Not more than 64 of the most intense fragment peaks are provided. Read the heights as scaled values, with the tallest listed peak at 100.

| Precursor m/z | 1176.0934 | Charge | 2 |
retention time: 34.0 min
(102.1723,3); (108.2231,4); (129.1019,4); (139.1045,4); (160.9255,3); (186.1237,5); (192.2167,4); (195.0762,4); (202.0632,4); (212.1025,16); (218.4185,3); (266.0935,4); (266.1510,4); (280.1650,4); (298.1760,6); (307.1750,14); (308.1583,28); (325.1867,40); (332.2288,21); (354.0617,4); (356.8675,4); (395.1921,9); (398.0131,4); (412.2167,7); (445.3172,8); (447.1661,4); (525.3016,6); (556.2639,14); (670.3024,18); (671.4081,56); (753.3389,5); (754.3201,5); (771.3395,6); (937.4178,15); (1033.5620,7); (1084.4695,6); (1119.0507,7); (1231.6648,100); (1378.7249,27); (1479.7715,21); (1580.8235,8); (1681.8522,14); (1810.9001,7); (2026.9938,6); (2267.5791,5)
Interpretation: NPISEETTTFPTGGFTPEIGKK
Estimated confidence: 99%
Calculated monoisotopic mass: 2350.1693 Da
Precursor mass error: +1.3 ppm
Intensity explained: 84%
Source protein: Sperm equatorial segment protein 1 (SPESP1, Q6UW49)
Location: 92-113
Taxon: Homo sapiens
Stretches of unproven order: P11-T12, G13-T16, P17-E18, G20-K22
Identified fragments:
y1-H2O+	129.1019
int. GK	186.1237
b2-NH3+	195.0762
b2+	212.1025
int. PIS-H2O	280.1650
int. PIS	298.1760
b3-H2O+	307.1750
b3-NH3+	308.1583
b3+	325.1867
y3+	332.2288
b4-NH3+	395.1921
b4+	412.2167
y4+	445.3172
int. PEIGK	525.3016
b6+	670.3024
y6+	671.4081
b7-H2O+	753.3389
b7-NH3+	754.3201
b7+	771.3395
y10+	1033.5620
y21++	1119.0507
y12+	1231.6648
y13+	1378.7249
y14+	1479.7715
y15+	1580.8235
y16+	1681.8522
y17+	1810.9001
y19+	2026.9938

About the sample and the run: The sample originates from Homo sapiens. Sample details: material: ejaculated spermatozoa. Which fragmentation method? HCD.